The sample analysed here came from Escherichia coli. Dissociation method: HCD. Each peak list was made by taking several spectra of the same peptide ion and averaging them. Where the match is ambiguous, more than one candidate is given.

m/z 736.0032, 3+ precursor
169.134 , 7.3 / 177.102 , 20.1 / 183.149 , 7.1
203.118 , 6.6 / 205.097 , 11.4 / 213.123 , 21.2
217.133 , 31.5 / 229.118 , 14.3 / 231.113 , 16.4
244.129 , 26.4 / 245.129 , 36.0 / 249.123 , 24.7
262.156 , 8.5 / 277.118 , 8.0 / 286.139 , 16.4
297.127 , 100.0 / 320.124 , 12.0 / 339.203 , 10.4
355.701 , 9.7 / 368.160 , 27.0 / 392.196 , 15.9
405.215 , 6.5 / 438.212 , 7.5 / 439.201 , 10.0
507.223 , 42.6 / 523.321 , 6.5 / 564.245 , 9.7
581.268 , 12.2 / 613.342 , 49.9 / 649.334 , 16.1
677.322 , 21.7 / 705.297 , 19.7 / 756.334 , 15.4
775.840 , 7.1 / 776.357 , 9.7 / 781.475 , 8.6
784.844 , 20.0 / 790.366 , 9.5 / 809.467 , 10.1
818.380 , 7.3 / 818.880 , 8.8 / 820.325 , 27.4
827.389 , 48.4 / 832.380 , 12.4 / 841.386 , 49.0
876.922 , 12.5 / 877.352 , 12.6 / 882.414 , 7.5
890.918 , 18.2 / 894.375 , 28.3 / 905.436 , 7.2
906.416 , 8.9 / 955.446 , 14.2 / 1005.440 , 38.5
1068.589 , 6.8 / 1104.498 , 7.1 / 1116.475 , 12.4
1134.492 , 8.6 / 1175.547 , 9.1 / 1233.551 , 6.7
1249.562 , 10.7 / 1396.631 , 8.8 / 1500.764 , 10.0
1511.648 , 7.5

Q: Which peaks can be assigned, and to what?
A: 297.13 [y2 +FM], 1104.50 [y9], 205.10 [b2 +GF], 368.16 [b3 +Y], 439.20 [b4 +A], 705.30 [b6 +EH], 820.33 [b7 +D], 877.35 [b8 +G], 1005.44 [b9 +K], 1249.56 [b11 +PF], 1396.63 [b12 +F], 1511.65 [b13 +D], 756.33 [b13 2+], 784.84 [b14 2+ +G], 841.39 [b15 2+ +L], 890.92 [b16 2+ +V], 955.45 [b17 2+ +E], 507.22 [y4-H2O], 775.84 [b14-H2O 2+], 832.38 [b15-H2O 2+], 882.41 [b16-NH3 2+], 177.10 [a2], 217.13 [internal-PF-CO], 229.12 [internal-VE], 245.13 [internal-PF], 249.12 [internal-EF-CO], 277.12 [internal-EF], 286.14 [internal-DGL], 320.12 [internal-FDG], 392.20 [internal-PFF], 438.21 [internal-HDGK], 564.25 [internal-PFFDG], 677.32 [internal-PFFDGL]

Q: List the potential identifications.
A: GFYAEHDGKPFFDGLVEFM
Match confidence: near certain

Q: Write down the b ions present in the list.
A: b2, b3, b4, b6, b7, b8, b9, b11, b12, b13, b14, b15, b16 and b17.

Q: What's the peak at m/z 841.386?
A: m/z 841.386, ion b15 2+, the first 15 residues (GFYAEHDGKPFFDGL), charge 2+.

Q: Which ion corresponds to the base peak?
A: That peak, m/z 297.127, is y2: the last 2 residues (FM), charge 1+.

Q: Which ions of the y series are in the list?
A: y2 and y9.